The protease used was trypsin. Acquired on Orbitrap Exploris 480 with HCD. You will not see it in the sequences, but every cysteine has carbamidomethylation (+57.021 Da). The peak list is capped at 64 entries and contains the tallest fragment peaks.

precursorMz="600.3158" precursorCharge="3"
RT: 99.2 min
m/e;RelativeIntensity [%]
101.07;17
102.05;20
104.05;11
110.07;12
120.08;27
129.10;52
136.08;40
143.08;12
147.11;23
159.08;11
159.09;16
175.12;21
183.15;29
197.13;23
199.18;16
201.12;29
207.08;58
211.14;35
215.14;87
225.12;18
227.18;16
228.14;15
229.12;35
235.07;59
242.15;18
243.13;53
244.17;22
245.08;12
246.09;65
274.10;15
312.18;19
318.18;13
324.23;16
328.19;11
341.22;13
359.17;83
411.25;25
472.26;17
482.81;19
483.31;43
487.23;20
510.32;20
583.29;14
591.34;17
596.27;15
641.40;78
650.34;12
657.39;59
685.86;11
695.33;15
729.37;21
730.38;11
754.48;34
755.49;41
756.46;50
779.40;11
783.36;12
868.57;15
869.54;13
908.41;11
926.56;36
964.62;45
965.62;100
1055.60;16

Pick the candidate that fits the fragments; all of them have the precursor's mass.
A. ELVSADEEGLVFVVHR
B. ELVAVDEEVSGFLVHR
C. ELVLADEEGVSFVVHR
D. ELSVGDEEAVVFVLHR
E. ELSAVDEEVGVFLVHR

ELVSADEEGLVFVVHR, candidate A.

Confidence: 0.99
Peak labels:
ion	m/z
y1	175.12
y2	312.18
y3	411.25
y4	510.32
y5	657.39
y6	756.46
y7	869.54
y8	926.56
y9	1055.60
y11²⁺	650.34
y12²⁺	685.86
y13²⁺	729.37
b2	243.13
b2-H2O	225.12
a1	102.05
a2	215.14
imm(H)	110.07
imm(F)	120.08
Another precursor seems to contribute: M[Oxidation]SPILPLIGGGK/2 at m/z 599.85, with y1 147.11, b2 235.07, y4 318.18, y7 641.40, y8 754.48, y10 964.62